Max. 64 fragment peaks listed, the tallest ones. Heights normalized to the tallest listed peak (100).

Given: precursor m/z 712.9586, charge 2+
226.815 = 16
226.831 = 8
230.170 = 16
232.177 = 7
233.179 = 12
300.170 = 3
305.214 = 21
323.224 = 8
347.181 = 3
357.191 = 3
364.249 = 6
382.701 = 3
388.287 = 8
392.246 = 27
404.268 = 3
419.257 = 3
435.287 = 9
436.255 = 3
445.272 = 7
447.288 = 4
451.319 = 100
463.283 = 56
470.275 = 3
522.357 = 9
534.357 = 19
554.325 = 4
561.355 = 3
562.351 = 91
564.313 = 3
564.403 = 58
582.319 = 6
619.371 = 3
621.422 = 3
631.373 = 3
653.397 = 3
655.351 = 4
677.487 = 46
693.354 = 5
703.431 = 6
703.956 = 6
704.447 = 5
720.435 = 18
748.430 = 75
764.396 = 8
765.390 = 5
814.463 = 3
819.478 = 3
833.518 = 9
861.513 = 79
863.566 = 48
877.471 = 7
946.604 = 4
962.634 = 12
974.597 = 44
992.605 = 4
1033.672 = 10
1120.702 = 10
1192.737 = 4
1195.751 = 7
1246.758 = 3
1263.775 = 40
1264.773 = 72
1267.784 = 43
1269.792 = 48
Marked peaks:
mz,ion
451.32,y1 +K[TMTpro]
564.40,y2 +I
677.49,y3 +L
863.57,y4 +W
962.63,y5 +V
1033.67,y6 +A
392.25,b1 +[TMTpro]-S
463.28,b2 +A
562.35,b3 +V
748.43,b4 +W
861.51,b5 +L
974.60,b6 +I
445.27,b2-18
364.25,a1
435.29,a2
534.36,a3
720.44,a4
833.52,a5
946.60,a6
703.96,precursor-18^2+
704.45,precursor-17^2+
300.17,WL internal
357.19,AVW internal
470.28,AVWL internal
305.21,intact tag
Top hit: [TMTpro]-SAVWLIK[TMTpro] (very strong)
Mods: a TMTpro tag on the N-terminus and a TMTpro tag on K7; Molecular formula: C56[13C]14H115N11[15N]4O15; Intensity explained: 65%; Bond coverage: 6 of 6; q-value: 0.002; From protein: RNA polymerase sigma-54 factor (rpoN, Q6MPK9); Location: 326-332; Order not shown by the fragments: none

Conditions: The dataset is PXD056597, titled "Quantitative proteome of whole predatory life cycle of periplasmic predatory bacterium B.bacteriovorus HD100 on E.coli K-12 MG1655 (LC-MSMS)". Organism of origin: Bdellovibrio bacteriovorus HD100. Sample conditions: strain: HD100 and K-12 MG1655; material: cell pellet; genotype: wild type; medium: Ca/HEPES buffer. enzyme=trypsin. Instrument used: Orbitrap Fusion Lumos.